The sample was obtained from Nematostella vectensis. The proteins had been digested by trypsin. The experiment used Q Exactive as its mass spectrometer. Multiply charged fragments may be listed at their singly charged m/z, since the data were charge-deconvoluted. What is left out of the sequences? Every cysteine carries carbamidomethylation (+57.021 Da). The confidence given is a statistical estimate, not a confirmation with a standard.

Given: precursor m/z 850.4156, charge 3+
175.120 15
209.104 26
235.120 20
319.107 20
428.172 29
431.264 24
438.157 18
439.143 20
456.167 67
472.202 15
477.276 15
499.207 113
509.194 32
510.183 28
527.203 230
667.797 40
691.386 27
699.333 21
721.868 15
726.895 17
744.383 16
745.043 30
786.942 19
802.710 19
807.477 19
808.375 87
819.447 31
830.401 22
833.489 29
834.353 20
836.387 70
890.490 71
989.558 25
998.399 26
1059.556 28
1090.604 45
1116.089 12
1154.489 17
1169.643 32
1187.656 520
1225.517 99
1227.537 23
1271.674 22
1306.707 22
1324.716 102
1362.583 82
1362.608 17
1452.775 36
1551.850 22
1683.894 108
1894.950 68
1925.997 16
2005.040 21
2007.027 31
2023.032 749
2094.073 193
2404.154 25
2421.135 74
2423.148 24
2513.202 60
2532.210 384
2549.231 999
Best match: CGTHAPGWMVGAHPTVAQGMVTRK (0.99)
Mods: only the fixed ones
Molecular formula: C109H173N35O30S3
Error: -0.0 ppm
Explained intensity: 73%
Bonds covered: 14 of 23
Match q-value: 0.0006
Measured neutral mass: 2548.225 Da
Order not shown by the fragments: C1-T3, G7-M9, G19-K24
Marked peaks:
175.120 15 ?
209.104 26 internal-HA
235.120 20 internal-HP
319.107 20 b(3)
428.172 29 a(4)
431.264 24 ?
438.157 18 b(4)-18
439.143 20 ?
456.167 67 b(4)
472.202 15 internal-PGWM
477.276 15 ?
499.207 113 a(5)
509.194 32 b(5)-18
510.183 28 ?
527.203 230 b(5)
667.797 40 ?
691.386 27 y(6)
699.333 21 ?
721.868 15 ?
726.895 17 y(14)(2+)
744.383 16 y(21)(3+)
745.043 30 ?
786.942 19 ?
802.710 19 ?
807.477 19 ?
808.375 87 ?
819.447 31 y(7)
830.401 22 ?
833.489 29 ?
834.353 20 ?
836.387 70 ?
890.490 71 y(8)
989.558 25 y(9)
998.399 26 b(9)
1059.556 28 ?
1090.604 45 y(10)
1116.089 12 ?
1154.489 17 b(11)
1169.643 32 y(11)-18
1187.656 520 y(11)
1225.517 99 b(12)
1227.537 23 ?
1271.674 22 ?
1306.707 22 y(12)-18
1324.716 102 y(12)
1362.583 82 b(13)
1362.608 17 ?
1452.775 36 y(14)
1551.850 22 y(15)
1683.894 108 ?
1894.950 68 ?
1925.997 16 y(18)
2005.040 21 y(19)-18
2007.027 31 ?
2023.032 749 y(19)
2094.073 193 y(20)
2404.154 25 ?
2421.135 74 ?
2423.148 24 ?
2513.202 60 ?
2532.210 384 ?
2549.231 999 prec